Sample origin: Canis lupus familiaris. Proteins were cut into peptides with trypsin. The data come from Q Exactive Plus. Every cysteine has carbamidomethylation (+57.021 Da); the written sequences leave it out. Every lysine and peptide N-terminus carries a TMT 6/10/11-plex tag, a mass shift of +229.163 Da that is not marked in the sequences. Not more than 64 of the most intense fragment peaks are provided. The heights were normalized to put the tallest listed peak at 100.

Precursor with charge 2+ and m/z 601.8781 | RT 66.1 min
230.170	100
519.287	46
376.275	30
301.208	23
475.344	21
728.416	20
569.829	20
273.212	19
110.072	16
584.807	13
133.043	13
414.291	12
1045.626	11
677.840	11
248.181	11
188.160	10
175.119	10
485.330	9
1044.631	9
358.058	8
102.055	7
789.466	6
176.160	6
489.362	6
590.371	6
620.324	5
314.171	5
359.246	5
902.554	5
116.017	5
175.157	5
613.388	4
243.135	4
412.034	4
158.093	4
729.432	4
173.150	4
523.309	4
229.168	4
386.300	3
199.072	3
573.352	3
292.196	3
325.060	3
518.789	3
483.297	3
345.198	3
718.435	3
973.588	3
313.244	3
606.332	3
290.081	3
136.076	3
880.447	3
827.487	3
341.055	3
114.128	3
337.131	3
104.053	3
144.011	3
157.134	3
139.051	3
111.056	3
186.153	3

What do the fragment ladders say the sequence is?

The precursor at m/z 601.8781 with charge 2+ has a neutral mass of 1201.742 Da.

Series: y; read from: C-terminus; start: water plus a proton (19.018):
y1 376.275: +357.257 = K(+229.16)
y2 475.344: +99.069 = V
y3 590.371: +115.027 = D
y4 718.435: +128.064 = Q
y5 789.466: +71.031 = A
y6 902.554: +113.088 = L/I
From the final y ion to the full peptide (MH+): 300.19 = A with the terminal +229.16

In the b series, reading runs from the N-terminus and begins at a proton (1.007):
b1 301.208: +300.201 = A with the terminal +229.16
b2 414.291: +113.083 = L/I
b3 485.330: +71.039 = A
b4 613.388: +128.058 = Q
b5 728.416: +115.028 = D
b6 827.487: +99.071 = V
Between the last b ion and the whole peptide (MH+ - H2O): 357.25 = K(+229.16)

It matches ALAQDVK, which is 1201.744 Da by calculation. The steps do not tell L from I, so the letters chosen there are not shown by the ladders.

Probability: 99%
Matched peaks: [(376.275, "y1 +K"), (475.344, "y2 +V"), (590.371, "y3 +D"), (718.435, "y4 +Q"), (789.466, "y5 +A"), (902.554, "y6 +L"), (301.208, "b1 +A"), (414.291, "b2 +L"), (485.330, "b3 +A"), (613.388, "b4 +Q"), (728.416, "b5 +D"), (827.487, "b6 +V"), (359.246, "y1-NH3"), (273.212, "a1"), (386.300, "a2"), (230.170, "whole tag")]